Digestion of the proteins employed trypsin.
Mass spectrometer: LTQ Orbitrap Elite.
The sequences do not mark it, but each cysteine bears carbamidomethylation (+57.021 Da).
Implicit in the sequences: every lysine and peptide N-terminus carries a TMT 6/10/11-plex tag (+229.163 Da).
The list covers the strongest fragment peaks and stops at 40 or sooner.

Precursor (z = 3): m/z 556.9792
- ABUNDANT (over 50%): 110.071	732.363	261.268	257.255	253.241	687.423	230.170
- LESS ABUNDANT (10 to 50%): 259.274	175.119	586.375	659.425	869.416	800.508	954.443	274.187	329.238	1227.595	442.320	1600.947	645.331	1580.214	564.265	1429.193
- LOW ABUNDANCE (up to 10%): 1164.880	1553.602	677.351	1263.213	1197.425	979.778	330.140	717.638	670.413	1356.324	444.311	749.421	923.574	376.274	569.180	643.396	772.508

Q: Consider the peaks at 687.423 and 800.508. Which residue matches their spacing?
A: A residue mass of 113.084, that of leucine or isoleucine (L/I), matches the observed gap of 113.085.

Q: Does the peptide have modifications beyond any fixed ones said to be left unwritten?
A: No, none.

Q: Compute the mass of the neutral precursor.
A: 1667.916 Da; that is (m/z − 1.00728) times 3.

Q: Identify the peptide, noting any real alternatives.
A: VISGTLHSNQEVR (99%)

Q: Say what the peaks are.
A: 175.119 y1; 274.187 y2; 645.331 y5; 732.363 y6; 869.416 y7; 1227.595 y11; 329.238 b1; 442.320 b2; 586.375 b4; 687.423 b5; 800.508 b6; 659.425 a5; 772.508 a6; 330.140 int(SNQ); 110.071 Imm-H; 230.170 cleaved tag

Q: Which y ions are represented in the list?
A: y1, y2, y5, y6, y7 and y11.

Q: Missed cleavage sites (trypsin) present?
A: Missed cleavages: none.